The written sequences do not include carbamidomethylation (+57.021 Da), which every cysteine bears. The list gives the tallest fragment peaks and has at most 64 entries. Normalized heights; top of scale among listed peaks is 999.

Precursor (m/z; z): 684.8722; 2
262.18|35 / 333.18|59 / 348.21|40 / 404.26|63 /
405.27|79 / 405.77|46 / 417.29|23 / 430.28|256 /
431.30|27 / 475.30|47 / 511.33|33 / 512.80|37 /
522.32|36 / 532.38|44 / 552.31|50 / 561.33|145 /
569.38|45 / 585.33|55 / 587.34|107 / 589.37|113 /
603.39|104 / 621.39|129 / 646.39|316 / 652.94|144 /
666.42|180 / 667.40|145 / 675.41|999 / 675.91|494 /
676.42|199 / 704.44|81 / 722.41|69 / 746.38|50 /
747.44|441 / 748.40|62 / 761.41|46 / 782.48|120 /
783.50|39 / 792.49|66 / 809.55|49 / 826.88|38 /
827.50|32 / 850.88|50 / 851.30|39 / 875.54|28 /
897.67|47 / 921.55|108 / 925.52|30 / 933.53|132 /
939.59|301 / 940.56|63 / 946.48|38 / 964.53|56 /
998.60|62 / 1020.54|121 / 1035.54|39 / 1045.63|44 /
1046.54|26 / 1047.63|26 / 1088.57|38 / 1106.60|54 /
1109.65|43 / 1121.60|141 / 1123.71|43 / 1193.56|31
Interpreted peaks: parent-18^2 (675.41), b10 (939.59), y4 (430.28), b7-18 (666.42), y8 (782.48), b10-18 (921.55), b6 (587.34), b10 iso1 (940.56), y10 (998.60), y3 (333.18), y5-18 (511.33), y4 iso1 (431.30)
Shortlist:
- LSVATDPVGVPEGK | high, 90%
Chemical formula: C60H101N15O21 | Error: +0.1 ppm | Share of listed intensity explained: 35% | Backbone bonds with an ion: 4 of 13 | Protein: Carboxysome peptide B (BAE27_10695, A0A1E7YRL1) | Neutral mass: 1367.730 Da | Order taken from the database: L1-A4, T5-D6, P7-V10, E12-K14

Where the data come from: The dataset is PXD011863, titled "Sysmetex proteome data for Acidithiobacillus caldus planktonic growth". organism=Acidithiobacillus caldus. Sample details: material: planktonic cells. Proteolysis was carried out with trypsin. Note that the instrument was LTQ Orbitrap Elite. Expect fragment mass errors of up to 0.5 m/z.